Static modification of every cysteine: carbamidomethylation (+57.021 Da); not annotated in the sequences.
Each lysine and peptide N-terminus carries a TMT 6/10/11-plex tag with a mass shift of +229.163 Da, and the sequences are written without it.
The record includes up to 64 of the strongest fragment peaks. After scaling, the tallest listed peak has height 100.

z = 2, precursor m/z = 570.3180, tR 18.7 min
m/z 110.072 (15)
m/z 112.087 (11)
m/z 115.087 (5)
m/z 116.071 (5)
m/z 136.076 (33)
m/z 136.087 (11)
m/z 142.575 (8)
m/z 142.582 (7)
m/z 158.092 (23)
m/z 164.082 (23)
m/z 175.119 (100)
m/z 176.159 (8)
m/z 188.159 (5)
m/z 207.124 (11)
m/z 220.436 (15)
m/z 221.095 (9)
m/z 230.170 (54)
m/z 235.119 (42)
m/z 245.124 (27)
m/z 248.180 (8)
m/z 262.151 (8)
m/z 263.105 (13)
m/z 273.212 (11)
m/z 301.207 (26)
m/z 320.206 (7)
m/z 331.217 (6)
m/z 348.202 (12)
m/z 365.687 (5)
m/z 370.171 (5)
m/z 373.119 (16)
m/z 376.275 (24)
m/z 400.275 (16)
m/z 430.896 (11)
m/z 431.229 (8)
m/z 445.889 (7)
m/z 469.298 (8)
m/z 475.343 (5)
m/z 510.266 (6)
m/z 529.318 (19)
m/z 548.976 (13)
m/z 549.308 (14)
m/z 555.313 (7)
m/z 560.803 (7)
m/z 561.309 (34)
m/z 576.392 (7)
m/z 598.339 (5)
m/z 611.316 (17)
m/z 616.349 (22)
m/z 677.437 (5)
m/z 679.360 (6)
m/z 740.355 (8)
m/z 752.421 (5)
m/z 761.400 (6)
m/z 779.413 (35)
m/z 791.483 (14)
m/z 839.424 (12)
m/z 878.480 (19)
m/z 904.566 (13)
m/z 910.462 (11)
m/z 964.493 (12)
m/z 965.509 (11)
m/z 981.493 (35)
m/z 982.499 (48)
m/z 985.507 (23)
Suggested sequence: AVESYVSR
Estimated probability: 99%
Calculated mass: 1138.6185 Da
Error: +2.6 ppm
Share of listed intensity explained: 49%
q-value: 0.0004
Specificity: one end was not made by the enzyme
Order not shown by the fragments: none
Ion assignments: 112.09 (immonium R-NH3), 136.08 (immonium Y), 158.09 (y1-NH3), 175.12 (y1), 230.17 (tag ion), 245.12 (y2-NH3), 262.15 (y2), 273.21 (a1), 301.21 (b1), 400.28 (b2), 529.32 (b3), 561.31 (parent-H2O²⁺), 598.34 (b4-H2O), 611.32 (y5), 616.35 (b4), 740.36 (y6), 761.40 (b5-H2O), 779.41 (b5), 839.42 (y7), 878.48 (b6), 965.51 (b7)

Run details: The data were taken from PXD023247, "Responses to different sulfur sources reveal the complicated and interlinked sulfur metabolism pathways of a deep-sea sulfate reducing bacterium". The sample under study is from Oceanidesulfovibrio marinus. Conditions of this sample: run type: fraction series; strain: CS1; material: cells. Digest: trypsin. Fragmentation by HCD; spectra measured on Q Exactive Plus.